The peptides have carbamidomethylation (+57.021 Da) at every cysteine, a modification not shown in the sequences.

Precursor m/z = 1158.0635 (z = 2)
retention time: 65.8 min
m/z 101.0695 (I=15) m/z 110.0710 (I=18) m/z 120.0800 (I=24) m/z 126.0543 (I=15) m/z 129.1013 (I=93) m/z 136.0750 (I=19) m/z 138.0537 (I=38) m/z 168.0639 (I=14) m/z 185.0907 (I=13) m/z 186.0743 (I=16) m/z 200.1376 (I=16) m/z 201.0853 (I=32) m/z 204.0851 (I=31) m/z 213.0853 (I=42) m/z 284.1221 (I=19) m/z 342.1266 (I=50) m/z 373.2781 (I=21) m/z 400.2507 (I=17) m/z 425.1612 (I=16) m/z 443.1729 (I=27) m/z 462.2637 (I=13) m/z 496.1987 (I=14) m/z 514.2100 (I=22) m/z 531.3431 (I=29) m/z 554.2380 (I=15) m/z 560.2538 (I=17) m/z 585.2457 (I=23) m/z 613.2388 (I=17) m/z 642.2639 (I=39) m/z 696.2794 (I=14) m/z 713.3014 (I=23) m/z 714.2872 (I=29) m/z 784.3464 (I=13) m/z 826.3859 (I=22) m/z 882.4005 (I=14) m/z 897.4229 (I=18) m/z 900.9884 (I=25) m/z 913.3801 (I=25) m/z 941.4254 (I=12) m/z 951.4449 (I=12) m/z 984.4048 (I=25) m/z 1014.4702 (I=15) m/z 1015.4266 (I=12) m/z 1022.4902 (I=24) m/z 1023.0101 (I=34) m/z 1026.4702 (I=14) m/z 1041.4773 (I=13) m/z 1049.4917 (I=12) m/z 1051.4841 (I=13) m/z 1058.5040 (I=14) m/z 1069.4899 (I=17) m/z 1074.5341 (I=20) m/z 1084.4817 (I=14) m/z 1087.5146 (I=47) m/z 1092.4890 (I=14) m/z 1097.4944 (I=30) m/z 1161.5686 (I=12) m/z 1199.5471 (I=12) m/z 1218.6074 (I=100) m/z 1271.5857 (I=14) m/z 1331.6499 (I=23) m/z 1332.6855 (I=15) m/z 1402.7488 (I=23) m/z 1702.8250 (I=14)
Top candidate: AEAPDETAQALGSADDELSAKLL
Assignment confidence: very likely
PTMs: none | Error: -2.2 ppm | Bond coverage: 9 of 22 | Source protein: EF-hand domain-containing protein D2 (Efhd2, Q9D8Y0) | Protein positions: 38-60 | Species: Mus musculus | Precursor neutral mass: 2314.112 Da
Assigned peaks:
mz,ion
101.0695,imm. Q
201.0853,b2
284.1221,int. APD
342.1266,int. PDE
373.2781,y3
400.2507,int. LSAK
443.1729,int. PDET
514.2100,int. PDETA
531.3431,y5
585.2457,a6
613.2388,b6
642.2639,int. PDETAQ
696.2794,b7-H2O
714.2872,b7
913.3801,b9
984.4048,b10
1022.4902,y20²⁺
1049.4917,y21-NH3²⁺
1097.4944,b11
1218.6074,y12

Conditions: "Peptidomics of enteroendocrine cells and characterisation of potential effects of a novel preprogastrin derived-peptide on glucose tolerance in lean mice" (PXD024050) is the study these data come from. Source species: Mus musculus. No digest: the peptides were measured without adding a protease. Instrument: Q Exactive.